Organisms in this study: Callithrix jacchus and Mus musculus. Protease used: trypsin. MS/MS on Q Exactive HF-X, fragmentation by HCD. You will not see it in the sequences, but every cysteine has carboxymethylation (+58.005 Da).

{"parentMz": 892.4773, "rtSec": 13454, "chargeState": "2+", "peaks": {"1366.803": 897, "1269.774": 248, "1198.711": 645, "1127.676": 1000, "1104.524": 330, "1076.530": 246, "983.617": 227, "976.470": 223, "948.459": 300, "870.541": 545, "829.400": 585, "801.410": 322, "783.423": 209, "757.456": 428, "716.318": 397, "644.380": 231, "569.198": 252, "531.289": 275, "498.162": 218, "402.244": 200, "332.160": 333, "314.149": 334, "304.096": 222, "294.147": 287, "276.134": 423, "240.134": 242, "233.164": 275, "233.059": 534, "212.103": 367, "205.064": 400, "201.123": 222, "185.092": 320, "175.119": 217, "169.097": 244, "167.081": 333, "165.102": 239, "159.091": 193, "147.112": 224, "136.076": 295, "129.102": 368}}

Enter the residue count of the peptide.
Peptide length = 17 residues.

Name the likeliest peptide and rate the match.
#1 ACANPAAGSIILLENLR | 0.90

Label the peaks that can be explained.
169.097 -> internal PA | 175.119 -> y1 | 201.123 -> internal SI | 205.064 -> a2 | 212.103 -> internal NP | 233.059 -> b2 | 240.134 -> internal PAA | 304.096 -> b3 | 402.244 -> y3 | 498.162 -> b5-NH3 | 531.289 -> y4 | 569.198 -> b6-NH3 | 757.456 -> y6 | 870.541 -> y7 | 983.617 -> y8 | 1127.676 -> y10 | 1198.711 -> y11 | 1366.803 -> y13

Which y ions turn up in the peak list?
y1, y3, y4, y6, y7, y8, y10, y11 and y13.

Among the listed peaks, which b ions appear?
b2 and b3.